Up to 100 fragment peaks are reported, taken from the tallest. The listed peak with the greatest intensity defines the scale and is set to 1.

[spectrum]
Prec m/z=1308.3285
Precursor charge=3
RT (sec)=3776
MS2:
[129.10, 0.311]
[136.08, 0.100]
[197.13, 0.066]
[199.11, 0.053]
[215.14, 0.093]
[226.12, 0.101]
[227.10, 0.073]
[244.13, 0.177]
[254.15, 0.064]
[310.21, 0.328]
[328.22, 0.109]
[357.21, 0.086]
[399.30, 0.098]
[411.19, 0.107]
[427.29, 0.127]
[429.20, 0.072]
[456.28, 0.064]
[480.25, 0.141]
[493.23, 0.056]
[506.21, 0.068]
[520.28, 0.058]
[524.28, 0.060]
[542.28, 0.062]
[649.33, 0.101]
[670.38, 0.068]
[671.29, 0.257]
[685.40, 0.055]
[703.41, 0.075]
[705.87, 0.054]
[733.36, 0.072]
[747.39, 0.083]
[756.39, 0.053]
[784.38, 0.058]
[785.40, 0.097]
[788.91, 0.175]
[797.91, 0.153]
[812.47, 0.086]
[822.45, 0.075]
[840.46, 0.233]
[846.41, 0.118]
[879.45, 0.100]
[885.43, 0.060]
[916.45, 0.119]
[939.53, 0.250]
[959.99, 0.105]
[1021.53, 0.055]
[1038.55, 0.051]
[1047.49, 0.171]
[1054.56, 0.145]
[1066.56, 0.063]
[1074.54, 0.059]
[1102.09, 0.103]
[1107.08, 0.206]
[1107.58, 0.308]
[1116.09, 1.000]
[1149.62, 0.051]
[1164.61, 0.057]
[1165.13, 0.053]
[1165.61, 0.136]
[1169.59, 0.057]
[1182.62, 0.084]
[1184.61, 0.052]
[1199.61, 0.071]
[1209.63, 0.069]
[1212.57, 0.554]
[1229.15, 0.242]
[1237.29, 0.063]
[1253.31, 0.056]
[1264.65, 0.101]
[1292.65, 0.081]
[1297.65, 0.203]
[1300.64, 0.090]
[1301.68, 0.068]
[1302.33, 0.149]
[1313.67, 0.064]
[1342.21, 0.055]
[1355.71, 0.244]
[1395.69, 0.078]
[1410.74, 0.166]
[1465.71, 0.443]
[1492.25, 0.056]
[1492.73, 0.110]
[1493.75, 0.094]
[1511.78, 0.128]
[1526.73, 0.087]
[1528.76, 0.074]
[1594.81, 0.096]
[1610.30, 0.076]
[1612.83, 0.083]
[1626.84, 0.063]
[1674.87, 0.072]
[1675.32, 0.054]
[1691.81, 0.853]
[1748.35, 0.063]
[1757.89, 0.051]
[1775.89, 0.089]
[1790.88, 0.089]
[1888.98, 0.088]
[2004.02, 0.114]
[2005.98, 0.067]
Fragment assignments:
ion	m/z
y5	671.29
y6	784.38
y7	885.43
y10	1212.57
y13	1465.71
y13(2+)	733.36
y15	1691.81
y15(2+)	846.41
y16	1790.88
y17(2+)	959.99
y28(2+)	1610.30
y30(2+)	1748.35
b2	215.14
b3	328.22
b4	427.29
b6	703.41
b7	840.46
b8	939.53
b9	1054.56
b10	1182.62
b11	1297.65
b11(2+)	649.33
b12	1410.74
b12(2+)	705.87
b13	1511.78
b13(2+)	756.39
b14	1612.83
b15	1775.89
b16	1888.98
b17	2004.02
b18(2+)	1066.56
b19(2+)	1116.09
b20(2+)	1164.61
b21(2+)	1229.15
b24(2+)	1355.71
b2-H2O	197.13
b3-H2O	310.21
b6-H2O	685.40
b7-H2O	822.45
b13-H2O(2+)	747.39
b14-H2O	1594.81
b14-H2O(2+)	797.91
b15-H2O	1757.89
b15-H2O(2+)	879.45
b19-H2O(2+)	1107.08
b19-NH3(2+)	1107.58
a4	399.30
a7	812.47
precursor-NH3(3+)	1302.33
internal PT	199.11
internal PE	227.10
internal DK	244.13
internal PGV	254.15
internal LDK	357.21
internal PTET	429.20
internal LDKV	456.28
internal PEPGV	480.25
internal TYLD	493.23
internal YLDK	520.28
internal PTETI	542.28
internal PTETIK	670.38
immonium Y	136.08
Top candidate: LTLVFEHVDQDLTTYLDKVPEPGVPTETIKDMMF via the M+1 peak (0.90)
PTMs: none
Molecular formula: C178H277N39O56S2
Matched intensity: 74%
Protein match: Cyclin-dependent kinase 6 (CDK6, Q00534)
Protein's organism: Homo sapiens
Measured neutral mass: 3921.964 Da (M+1 peak)
Order taken from the database: L1-T2, F5-E6, P22-V24, P25-E27, K30-F34

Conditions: Sample organism: Homo sapiens. Fragmentation technique: HCD.